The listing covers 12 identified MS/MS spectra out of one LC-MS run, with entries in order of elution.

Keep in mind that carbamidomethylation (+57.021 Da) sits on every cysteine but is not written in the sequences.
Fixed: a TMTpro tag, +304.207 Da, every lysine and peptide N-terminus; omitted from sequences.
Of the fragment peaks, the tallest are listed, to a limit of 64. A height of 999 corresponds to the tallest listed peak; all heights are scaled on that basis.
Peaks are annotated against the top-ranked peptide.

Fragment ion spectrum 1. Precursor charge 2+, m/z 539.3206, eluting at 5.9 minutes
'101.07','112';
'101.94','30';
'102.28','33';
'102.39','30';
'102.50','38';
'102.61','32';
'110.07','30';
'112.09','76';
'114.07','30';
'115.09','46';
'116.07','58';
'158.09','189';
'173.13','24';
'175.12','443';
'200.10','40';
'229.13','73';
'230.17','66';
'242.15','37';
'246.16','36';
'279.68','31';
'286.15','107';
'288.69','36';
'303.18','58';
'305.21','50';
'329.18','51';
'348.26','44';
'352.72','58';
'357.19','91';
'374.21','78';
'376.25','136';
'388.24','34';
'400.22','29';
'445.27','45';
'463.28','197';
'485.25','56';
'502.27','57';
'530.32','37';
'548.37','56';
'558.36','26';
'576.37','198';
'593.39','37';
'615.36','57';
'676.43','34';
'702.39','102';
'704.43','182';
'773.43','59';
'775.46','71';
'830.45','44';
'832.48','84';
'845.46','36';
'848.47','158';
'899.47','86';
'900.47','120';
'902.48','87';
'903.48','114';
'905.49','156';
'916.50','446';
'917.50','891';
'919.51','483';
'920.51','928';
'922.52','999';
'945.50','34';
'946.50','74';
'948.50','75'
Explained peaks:
175.12  y1 +R
246.16  y2 +A
303.18  y3 +G
374.21  y4 +A
502.27  y5 +Q
615.36  y6 +L
702.39  y7 +S
376.25  b1 +A
463.28  b2 +S
576.37  b3 +L
704.43  b4 +Q
775.46  b5 +A
832.48  b6 +G
158.09  y1-17
229.13  y2-17
286.15  y3-17
357.19  y4-17
485.25  y5-17
445.27  b2-18
558.36  b3-18
348.26  a1
548.37  a3
676.43  a4
530.32  precursor-18^2
200.10  int. AGA
329.18  int. SLQ
400.22  int. SLQA
101.07  imm Q
112.09  imm R-17
305.21  tag ion
Match: ASLQAGAR (confidence 99%)
Modifications: only the fixed ones; Formula: C39[13C]7H81N13[15N]2O14; Mass error: +0.3 ppm; Intensity explained: 34%; Backbone bonds with an ion: 7 of 7; Order taken from the database: none

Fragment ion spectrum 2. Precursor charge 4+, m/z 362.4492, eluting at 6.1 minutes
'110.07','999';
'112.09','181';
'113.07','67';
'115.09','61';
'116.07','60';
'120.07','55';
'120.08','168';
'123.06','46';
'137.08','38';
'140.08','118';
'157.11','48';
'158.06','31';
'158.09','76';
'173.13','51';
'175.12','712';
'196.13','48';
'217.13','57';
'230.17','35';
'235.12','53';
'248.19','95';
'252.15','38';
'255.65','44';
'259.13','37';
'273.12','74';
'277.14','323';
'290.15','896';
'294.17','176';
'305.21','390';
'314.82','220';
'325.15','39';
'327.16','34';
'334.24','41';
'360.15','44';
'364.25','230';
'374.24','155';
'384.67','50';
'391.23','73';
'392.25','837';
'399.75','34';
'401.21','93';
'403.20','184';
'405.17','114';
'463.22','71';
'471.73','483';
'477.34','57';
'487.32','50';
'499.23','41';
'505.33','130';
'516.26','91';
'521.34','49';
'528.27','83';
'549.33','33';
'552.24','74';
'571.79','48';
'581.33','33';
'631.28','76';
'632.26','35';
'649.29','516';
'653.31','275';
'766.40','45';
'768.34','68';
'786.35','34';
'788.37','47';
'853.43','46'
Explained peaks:
175.12  y1 +R
290.15  y2 +D
405.17  y3 +D
552.24  y4 +F
649.29  y5 +P
325.15  y5^2
403.20  y6^2 +R
471.73  y7^2 +H
314.82  y7^3
528.27  y8^2 +L
392.25  b1 +S
505.33  b2 +L
399.75  b4^2 +HR
157.11  y1-18
158.09  y1-17
273.12  y2-17
631.28  y5-18
632.26  y5-17
788.37  y6-17
463.22  y7-17^2
487.32  b2-18
391.23  b4-17^2
364.25  a1
477.34  a2
294.17  int. HR
360.15  int. PFD
516.26  int. RPFD
110.07  imm H
112.09  imm R-17
120.08  imm F
305.21  tag ion
Match: SLHRPFDDR (confidence 99%)
Modifications: only the fixed ones; Formula: C57[13C]7H100N18[15N]2O18; Mass error: -1.6 ppm; Intensity explained: 76%; Backbone bonds with an ion: 8 of 8; Order taken from the database: none

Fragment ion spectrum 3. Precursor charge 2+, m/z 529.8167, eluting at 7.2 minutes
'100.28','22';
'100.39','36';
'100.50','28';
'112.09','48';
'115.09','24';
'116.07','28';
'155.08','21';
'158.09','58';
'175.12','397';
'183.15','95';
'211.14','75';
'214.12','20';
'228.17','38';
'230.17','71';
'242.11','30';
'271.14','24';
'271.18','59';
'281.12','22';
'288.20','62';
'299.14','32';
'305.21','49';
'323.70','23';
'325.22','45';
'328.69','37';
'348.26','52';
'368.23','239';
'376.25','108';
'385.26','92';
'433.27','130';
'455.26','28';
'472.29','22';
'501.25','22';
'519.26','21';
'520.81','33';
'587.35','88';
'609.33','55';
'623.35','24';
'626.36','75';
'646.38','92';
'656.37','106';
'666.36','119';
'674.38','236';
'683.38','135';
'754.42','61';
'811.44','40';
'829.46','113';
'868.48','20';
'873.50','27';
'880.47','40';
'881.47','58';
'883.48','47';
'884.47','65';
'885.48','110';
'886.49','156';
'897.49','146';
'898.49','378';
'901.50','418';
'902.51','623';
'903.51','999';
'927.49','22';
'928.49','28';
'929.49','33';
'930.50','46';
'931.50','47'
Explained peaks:
175.12  y1 +R
288.20  y2 +L
385.26  y3 +P
472.29  y4 +S
626.36  y6 +PG
683.38  y7 +G
376.25  b1 +A
433.27  b2 +G
587.35  b4 +PG
674.38  b5 +S
158.09  y1-17
271.18  y2-17
368.23  y3-17
455.26  y4-17
609.33  y6-17
666.36  y7-17
656.37  b5-18
348.26  a1
646.38  a5
520.81  precursor-18^2
242.11  int. PGS
299.14  int. GPGS
112.09  imm R-17
305.21  tag ion
Match: AGPGSPLR (confidence 99%)
Modifications: only the fixed ones; Formula: C40[13C]7H80N12[15N]2O13; Mass error: -1.5 ppm; Intensity explained: 36%; Backbone bonds with an ion: 6 of 7; Order taken from the database: P3-G4

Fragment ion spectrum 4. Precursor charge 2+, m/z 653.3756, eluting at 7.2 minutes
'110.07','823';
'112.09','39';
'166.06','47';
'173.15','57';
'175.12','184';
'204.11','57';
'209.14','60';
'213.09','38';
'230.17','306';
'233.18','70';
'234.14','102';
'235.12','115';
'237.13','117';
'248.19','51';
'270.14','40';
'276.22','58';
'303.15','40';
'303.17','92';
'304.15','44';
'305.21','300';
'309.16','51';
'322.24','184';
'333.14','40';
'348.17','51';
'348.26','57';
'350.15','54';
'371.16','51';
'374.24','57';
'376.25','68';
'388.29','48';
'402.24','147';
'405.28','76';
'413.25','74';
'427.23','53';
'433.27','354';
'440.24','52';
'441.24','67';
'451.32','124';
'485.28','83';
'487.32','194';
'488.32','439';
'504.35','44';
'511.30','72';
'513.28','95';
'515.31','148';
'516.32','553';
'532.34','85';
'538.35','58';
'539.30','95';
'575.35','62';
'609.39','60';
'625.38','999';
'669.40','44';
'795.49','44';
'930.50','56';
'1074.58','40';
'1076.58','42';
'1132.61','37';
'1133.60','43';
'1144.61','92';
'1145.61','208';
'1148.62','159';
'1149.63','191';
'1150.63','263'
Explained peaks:
175.12  y1 +R
930.50  y10
376.25  b1 +A
575.35  b4 +AAG
427.23  y4-17
513.28  y5-18
348.26  a1
112.09  imm R-17
305.21  tag ion
Match: AAAGISSPATR (confidence 90%)
Modifications: only the fixed ones; Formula: C49[13C]7H97N15[15N]2O18; Mass error: -0.5 ppm; Intensity explained: 11%; Backbone bonds with an ion: 3 of 10; Order taken from the database: A2-G4, I5-T10

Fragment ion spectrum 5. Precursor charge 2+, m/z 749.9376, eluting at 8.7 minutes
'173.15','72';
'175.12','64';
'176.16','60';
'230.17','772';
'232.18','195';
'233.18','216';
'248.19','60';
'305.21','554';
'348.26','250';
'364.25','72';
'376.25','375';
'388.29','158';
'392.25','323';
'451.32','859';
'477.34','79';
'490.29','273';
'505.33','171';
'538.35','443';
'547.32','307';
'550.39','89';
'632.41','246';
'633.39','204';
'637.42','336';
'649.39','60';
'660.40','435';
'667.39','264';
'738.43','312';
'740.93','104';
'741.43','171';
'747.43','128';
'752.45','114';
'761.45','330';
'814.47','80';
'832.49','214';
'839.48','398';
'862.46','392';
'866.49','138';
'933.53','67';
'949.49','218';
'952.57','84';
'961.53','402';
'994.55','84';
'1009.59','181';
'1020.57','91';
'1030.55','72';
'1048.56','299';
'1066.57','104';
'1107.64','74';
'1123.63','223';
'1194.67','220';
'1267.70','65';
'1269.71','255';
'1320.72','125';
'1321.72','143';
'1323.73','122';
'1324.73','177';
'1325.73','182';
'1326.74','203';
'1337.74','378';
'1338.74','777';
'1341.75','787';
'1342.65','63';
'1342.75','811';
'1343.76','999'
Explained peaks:
451.32  y1 +K
538.35  y2 +S
667.39  y3 +E
738.43  y4 +A
839.48  y5 +T
952.57  y6 +L
1009.59  y7 +G
1123.63  y8 +N
376.25  b1 +A
490.29  b2 +N
547.32  b3 +G
660.40  b4 +L
761.45  b5 +T
832.49  b6 +A
961.53  b7 +E
1048.56  b8 +S
649.39  y3-18
814.47  b6-18
1030.55  b8-18
348.26  a1
632.41  a4
933.53  a7
1020.57  a8
740.93  precursor-18^2
741.43  precursor-17^2
305.21  tag ion
Match: ANGLTAESK (confidence 99%)
Modifications: only the fixed ones; Formula: C52[13C]14H113N13[15N]4O21; Mass error: -2.8 ppm; Intensity explained: 43%; Backbone bonds with an ion: 8 of 8; Order taken from the database: none

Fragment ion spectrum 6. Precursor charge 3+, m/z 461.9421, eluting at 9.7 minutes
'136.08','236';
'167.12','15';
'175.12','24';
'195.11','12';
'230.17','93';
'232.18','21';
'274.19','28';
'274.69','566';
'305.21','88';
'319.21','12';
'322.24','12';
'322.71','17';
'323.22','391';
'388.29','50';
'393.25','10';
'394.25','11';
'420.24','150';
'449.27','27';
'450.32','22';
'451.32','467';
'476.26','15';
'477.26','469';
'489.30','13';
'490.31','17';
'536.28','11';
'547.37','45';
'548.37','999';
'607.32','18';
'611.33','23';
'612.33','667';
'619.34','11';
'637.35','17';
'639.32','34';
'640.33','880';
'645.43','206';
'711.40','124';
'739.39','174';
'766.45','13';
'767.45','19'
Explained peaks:
451.32  y1 +K
548.37  y2 +P
274.69  y2^2
645.43  y3 +P
323.22  y3^2
420.24  b1 +D
477.26  b2 +G
640.33  b3 +Y
739.39  b4 +V
449.27  a2
612.33  a3
711.40  a4
167.12  int. PP-28
195.11  int. PP
136.08  imm Y
305.21  tag ion
Match: DGYVPPK (confidence 95%)
Modifications: only the fixed ones; Formula: C52[13C]14H104N10[15N]4O17; Mass error: -0.7 ppm; Intensity explained: 91%; Backbone bonds with an ion: 6 of 6; Order taken from the database: none

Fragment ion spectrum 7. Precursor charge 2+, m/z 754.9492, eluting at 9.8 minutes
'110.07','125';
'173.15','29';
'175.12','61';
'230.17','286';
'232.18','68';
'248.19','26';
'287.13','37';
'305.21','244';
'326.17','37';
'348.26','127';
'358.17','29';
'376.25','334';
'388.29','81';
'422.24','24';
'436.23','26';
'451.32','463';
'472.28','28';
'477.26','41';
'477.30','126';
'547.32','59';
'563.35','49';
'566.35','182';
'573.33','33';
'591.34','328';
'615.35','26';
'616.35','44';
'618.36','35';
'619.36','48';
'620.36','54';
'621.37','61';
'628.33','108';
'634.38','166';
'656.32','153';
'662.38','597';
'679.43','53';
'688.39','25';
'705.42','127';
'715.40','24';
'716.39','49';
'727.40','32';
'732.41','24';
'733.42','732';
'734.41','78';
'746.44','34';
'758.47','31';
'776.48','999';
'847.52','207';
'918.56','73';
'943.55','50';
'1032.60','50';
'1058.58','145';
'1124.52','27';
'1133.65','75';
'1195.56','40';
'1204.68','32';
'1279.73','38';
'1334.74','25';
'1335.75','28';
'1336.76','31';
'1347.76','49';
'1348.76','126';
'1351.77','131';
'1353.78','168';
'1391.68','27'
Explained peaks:
451.32  y1 +K
566.35  y2 +D
679.43  y3 +L
776.48  y4 +P
847.52  y5 +A
918.56  y6 +A
1032.60  y7 +N
1133.65  y8 +T
376.25  b1 +A
477.30  b2 +T
591.34  b3 +N
662.38  b4 +A
733.42  b5 +A
943.55  b7 +PL
1058.58  b8 +D
758.47  y4-18
573.33  b3-18
715.40  b5-18
716.39  b5-17
348.26  a1
563.35  a3
634.38  a4
705.42  a5
746.44  precursor-17^2
287.13  int. TNA
326.17  int. PLD
358.17  int. TNAA
305.21  tag ion
Match: ATNAAPLDK (confidence 99%)
Modifications: only the fixed ones; Formula: C54[13C]14H115N13[15N]4O20; Mass error: -1.1 ppm; Intensity explained: 70%; Backbone bonds with an ion: 8 of 8; Order taken from the database: none

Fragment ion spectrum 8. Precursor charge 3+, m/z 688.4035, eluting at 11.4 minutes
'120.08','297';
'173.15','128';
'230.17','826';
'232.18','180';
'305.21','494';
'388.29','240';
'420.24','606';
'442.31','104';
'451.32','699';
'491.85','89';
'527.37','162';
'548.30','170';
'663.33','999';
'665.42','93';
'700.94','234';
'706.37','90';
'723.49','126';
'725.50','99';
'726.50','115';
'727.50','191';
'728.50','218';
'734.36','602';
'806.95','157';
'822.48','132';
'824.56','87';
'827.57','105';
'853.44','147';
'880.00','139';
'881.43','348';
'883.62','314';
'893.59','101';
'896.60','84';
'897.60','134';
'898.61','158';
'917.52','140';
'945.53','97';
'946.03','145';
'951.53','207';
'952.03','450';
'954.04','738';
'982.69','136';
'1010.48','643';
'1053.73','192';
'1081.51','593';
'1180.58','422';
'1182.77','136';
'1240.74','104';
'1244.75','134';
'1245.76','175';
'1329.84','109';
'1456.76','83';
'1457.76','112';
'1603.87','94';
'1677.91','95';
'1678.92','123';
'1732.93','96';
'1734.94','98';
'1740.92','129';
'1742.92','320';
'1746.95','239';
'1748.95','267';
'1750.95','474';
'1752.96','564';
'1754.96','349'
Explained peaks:
451.32  y1 +K
883.62  y2 +K
442.31  y2^2
982.69  y3 +V
491.85  y3^2
1053.73  y4 +A
527.37  y4^2
1182.77  y5 +E
1329.84  y6 +F
665.42  y6^2
700.94  y7^2 +A
822.48  y9^2 +QD
420.24  b1 +D
548.30  b2 +Q
663.33  b3 +D
734.36  b4 +A
881.43  b5 +F
1010.48  b6 +E
1081.51  b7 +A
1180.58  b8 +V
806.95  b9^2 +K
706.37  a4
853.44  a5
120.08  imm F
305.21  tag ion
Match: DQDAFEAVKK (confidence 99%)
Modifications: only the fixed ones; Formula: C74[13C]21H154N16[15N]6O27; Mass error: +0.3 ppm; Intensity explained: 49%; Backbone bonds with an ion: 9 of 9; Order taken from the database: none

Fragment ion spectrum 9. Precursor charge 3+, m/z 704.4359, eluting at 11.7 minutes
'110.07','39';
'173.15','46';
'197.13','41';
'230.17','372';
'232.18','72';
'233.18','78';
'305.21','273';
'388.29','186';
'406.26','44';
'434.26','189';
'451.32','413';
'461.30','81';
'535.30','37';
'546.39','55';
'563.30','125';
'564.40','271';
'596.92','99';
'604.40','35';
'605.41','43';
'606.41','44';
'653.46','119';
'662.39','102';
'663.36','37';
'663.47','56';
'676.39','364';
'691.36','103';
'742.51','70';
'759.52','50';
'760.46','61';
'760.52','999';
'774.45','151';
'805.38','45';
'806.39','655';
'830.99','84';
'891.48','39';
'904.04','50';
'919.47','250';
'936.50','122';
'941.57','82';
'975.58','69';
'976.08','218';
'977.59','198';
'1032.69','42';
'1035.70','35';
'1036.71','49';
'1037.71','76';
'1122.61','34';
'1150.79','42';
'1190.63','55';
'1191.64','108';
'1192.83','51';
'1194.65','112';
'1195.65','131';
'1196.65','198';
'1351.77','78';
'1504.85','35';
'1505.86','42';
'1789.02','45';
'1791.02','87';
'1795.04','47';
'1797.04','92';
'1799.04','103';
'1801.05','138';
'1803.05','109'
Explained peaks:
451.32  y1 +K
564.40  y2 +I
663.47  y3 +V
760.52  y4 +P
1192.83  y5 +K
596.92  y5^2
653.46  y6^2 +I
434.26  b1 +E
563.30  b2 +E
691.36  b3 +Q
806.39  b4 +D
919.47  b5 +I
1351.77  b6 +K
676.39  b6^2
774.45  b8^2 +PV
830.99  b9^2 +I
546.39  y2-18
742.51  y4-18
406.26  a1
535.30  a2
663.36  a3
891.48  a5
197.13  int. PV
305.21  tag ion
Match: EEQDIKPVIK (confidence 99%)
Modifications: only the fixed ones; Formula: C77[13C]21H166N16[15N]6O27; Mass error: +1.9 ppm; Intensity explained: 56%; Backbone bonds with an ion: 9 of 9; Order taken from the database: none

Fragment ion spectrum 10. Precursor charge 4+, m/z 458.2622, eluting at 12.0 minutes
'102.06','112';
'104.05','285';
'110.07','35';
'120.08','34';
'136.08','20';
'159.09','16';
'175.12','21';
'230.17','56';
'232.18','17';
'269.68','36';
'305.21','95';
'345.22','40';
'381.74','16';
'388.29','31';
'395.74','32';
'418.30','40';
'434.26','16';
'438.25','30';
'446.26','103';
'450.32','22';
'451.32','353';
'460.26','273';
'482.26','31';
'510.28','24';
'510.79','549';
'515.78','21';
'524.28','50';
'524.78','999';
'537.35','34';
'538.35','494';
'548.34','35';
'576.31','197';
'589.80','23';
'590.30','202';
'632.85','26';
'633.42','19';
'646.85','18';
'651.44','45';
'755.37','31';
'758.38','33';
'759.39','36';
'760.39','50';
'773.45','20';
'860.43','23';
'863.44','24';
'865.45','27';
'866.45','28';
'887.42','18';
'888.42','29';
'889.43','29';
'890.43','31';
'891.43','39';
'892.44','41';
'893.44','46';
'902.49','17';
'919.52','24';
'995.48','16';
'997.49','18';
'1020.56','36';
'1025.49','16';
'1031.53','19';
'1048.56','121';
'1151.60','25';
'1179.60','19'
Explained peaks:
451.32  y1 +K
538.35  y2 +S
269.68  y2^2
651.44  y3 +L
418.30  b1 +L
345.22  b3^2 +RD
395.74  b4^2 +T
919.52  b5 +E
460.26  b5^2
1048.56  b6 +E
524.78  b6^2
1179.60  b7 +M
590.30  b7^2
646.85  b8^2 +L
633.42  y3-18
773.45  b4-17
902.49  b5-17
1031.53  b6-17
515.78  b6-18^2
1020.56  a6
1151.60  a7
102.06  imm E
104.05  imm M
305.21  tag ion
Match: LRDTEEMLSK (confidence 99%)
Modifications: only the fixed ones; Formula: C66[13C]14H138N16[15N]4O25S; Mass error: -0.9 ppm; Intensity explained: 64%; Backbone bonds with an ion: 8 of 9; Order taken from the database: R2-D3

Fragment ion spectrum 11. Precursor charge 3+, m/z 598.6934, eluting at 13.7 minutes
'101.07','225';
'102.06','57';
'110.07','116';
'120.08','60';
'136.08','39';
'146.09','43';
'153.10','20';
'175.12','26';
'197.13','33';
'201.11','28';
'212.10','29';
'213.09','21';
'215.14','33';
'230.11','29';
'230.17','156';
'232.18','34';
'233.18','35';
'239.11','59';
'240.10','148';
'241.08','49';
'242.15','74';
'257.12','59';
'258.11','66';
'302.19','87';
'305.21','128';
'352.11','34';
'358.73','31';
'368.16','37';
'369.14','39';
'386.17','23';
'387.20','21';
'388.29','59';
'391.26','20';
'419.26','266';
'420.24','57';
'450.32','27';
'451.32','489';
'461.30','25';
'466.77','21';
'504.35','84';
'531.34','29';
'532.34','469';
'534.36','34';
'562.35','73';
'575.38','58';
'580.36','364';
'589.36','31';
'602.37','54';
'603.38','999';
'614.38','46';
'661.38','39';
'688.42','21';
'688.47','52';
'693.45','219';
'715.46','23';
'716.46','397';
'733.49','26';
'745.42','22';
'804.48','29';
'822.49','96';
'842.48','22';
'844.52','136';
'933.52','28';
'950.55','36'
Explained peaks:
451.32  y1 +K
580.36  y2 +E
693.45  y3 +L
822.49  y4 +E
950.55  y5 +Q
419.26  b1 +N
532.34  b2 +I
603.38  b3 +A
716.46  b4 +I
844.52  b5 +Q
562.35  y2-18
804.48  y4-18
933.52  y5-17
466.77  y5-18^2
391.26  a1
504.35  a2
575.38  a3
688.47  a4
230.11  int. QE-28
240.10  int. QE-18
242.15  int. IQ
257.12  int. QQ
258.11  int. QE
368.16  int. QQE-18
386.17  int. QQE
101.07  imm Q
102.06  imm E
305.21  tag ion
Match: NIAIQQELEK (confidence 99%)
Modifications: only the fixed ones; Formula: C67[13C]14H138N16[15N]4O24; Mass error: +2.2 ppm; Intensity explained: 76%; Backbone bonds with an ion: 9 of 9; Order taken from the database: none

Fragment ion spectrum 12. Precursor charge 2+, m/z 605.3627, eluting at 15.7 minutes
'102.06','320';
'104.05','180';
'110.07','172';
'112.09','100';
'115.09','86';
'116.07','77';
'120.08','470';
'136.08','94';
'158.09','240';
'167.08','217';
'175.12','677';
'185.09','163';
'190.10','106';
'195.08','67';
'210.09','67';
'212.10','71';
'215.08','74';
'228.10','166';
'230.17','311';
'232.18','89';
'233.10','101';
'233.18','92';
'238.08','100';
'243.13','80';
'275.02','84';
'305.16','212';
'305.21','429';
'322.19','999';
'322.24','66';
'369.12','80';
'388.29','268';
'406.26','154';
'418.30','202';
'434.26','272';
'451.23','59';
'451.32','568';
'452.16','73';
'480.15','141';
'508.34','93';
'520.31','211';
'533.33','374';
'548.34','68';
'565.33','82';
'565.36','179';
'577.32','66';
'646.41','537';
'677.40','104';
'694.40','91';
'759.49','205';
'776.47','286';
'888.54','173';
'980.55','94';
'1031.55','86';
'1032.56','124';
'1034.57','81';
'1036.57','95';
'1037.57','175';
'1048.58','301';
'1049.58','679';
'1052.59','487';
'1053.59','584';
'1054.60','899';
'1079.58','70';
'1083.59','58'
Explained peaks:
175.12  y1 +R
322.19  y2 +F
451.23  y3 +E
677.40  y5 +LL
776.47  y6 +V
434.26  b1 +E
533.33  b2 +V
646.41  b3 +L
759.49  b4 +L
888.54  b5 +E
158.09  y1-17
305.16  y2-17
406.26  a1
102.06  imm E
112.09  imm R-17
120.08  imm F
305.21  tag ion
Match: EVLLEFR (confidence 99%)
Modifications: only the fixed ones; Formula: C50[13C]7H93N11[15N]2O15; Mass error: +1.6 ppm; Intensity explained: 40%; Backbone bonds with an ion: 6 of 6; Order taken from the database: none

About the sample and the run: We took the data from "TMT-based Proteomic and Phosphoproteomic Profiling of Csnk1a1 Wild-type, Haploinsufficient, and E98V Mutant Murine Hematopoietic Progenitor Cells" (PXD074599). The analysed material came from Mus musculus. The proteins were cleaved with trypsin. Spectra from Orbitrap Exploris 480, fragmentation method HCD.